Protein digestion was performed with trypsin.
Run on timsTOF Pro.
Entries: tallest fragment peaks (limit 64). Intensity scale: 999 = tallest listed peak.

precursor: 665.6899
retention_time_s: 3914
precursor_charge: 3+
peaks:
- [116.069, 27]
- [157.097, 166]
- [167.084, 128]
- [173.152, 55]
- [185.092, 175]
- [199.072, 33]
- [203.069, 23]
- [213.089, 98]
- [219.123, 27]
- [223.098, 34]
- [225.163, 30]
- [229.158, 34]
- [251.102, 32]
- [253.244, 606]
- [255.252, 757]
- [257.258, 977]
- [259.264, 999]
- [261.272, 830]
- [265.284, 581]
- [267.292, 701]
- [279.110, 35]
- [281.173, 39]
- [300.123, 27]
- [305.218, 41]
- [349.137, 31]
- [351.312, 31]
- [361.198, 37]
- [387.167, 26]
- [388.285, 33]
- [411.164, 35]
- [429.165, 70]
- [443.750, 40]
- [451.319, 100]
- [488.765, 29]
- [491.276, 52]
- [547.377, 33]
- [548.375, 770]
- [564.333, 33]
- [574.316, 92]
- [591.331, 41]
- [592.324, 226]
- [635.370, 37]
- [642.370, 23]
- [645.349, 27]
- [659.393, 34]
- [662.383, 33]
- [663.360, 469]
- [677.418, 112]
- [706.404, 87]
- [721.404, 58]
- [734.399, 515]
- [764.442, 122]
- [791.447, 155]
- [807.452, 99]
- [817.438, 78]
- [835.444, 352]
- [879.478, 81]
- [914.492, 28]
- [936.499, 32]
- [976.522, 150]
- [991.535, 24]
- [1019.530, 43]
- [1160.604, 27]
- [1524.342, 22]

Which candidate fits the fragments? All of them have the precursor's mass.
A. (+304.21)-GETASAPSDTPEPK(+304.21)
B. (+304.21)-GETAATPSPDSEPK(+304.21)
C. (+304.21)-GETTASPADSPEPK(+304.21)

Option: B; peptide: (+304.21)-GETAATPSPDSEPK(+304.21). Tally of matched b and y ions: 6 for A, 14 for B and 8 for C.

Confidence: confident, 99%
Interpreted peaks: 548.375 y(2)+; 734.399 b(5)+; 663.360 b(4)+; 835.444 b(6)+; 592.324 b(3)+; 976.522 y(6)+; 764.442 y(4)+; 677.418 y(3)+; 451.319 y(1)+; 807.452 a(6)+; 574.316 b(3)-H2O+; 706.404 a(5)+; 879.478 y(5)+; 817.438 b(6)-H2O+; 491.276 b(2)+; 1019.530 b(8)+; 635.370 a(4)+; 564.333 a(3)+; 488.765 y(6)++; 914.492 b(7)-H2O+; 645.349 b(4)-H2O+; 1160.604 y(8)+; 991.535 a(8)+